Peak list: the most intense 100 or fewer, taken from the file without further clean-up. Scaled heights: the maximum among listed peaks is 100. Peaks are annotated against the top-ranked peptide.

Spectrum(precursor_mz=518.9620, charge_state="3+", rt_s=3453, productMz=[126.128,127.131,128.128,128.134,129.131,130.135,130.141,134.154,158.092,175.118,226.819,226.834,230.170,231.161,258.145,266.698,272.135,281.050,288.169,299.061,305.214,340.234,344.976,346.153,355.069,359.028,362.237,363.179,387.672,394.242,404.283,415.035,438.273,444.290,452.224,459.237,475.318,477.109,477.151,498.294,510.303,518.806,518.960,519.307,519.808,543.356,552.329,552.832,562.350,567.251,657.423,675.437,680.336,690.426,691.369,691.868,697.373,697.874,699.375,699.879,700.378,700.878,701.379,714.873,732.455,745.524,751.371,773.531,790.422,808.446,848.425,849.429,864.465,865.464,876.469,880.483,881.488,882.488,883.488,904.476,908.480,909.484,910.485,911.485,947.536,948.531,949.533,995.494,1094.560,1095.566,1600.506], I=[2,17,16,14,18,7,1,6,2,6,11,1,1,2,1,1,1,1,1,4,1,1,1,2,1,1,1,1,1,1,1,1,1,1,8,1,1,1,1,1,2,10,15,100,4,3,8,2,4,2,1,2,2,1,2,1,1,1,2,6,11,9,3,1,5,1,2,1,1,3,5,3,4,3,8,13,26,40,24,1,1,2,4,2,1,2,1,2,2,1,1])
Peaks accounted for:
- 126.128: reporter ion
- 127.131: reporter ion
- 128.128: reporter ion
- 128.134: reporter ion
- 129.131: reporter ion
- 130.135: reporter ion
- 130.141: reporter ion
- 134.154: reporter ion
- 158.092: y1-NH3
- 175.118: y1
- 231.161: b1^2
- 272.135: y2-NH3
- 305.214: intact tag
- 394.242: b4-NH3^2
- 438.273: b5^2
- 452.224: y3
- 518.960: precursor^3
- 543.356: b2-NH3
- 552.329: b7^2
- 552.832: b7^2 M+1
- 567.251: y4
- 680.336: y5
- 690.426: b3-NH3
- 751.371: y6
- 848.425: y7
- 849.429: y7 M+1
- 995.494: y8
- 1094.560: y9
- 1095.566: y9 M+1
Suggested sequence: (+304.21)-RVFPAIDYNR (99%)
Formula: C65[13C]7H112N18[15N]2O18
Calculated monoisotopic mass: 1553.8639 Da
Error: +0.2 ppm
Backbone bonds with an ion: 8 of 9
Order not shown by the fragments: Y8-N9
Probable second peptide in the scan: (+304.21)-GLSLGMR (2+), giving y3 363.179, b2 475.318, b3 562.350, b4 675.437, b5 732.455

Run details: Cleaved with trypsin. Note that the instrument was Orbitrap Fusion Lumos.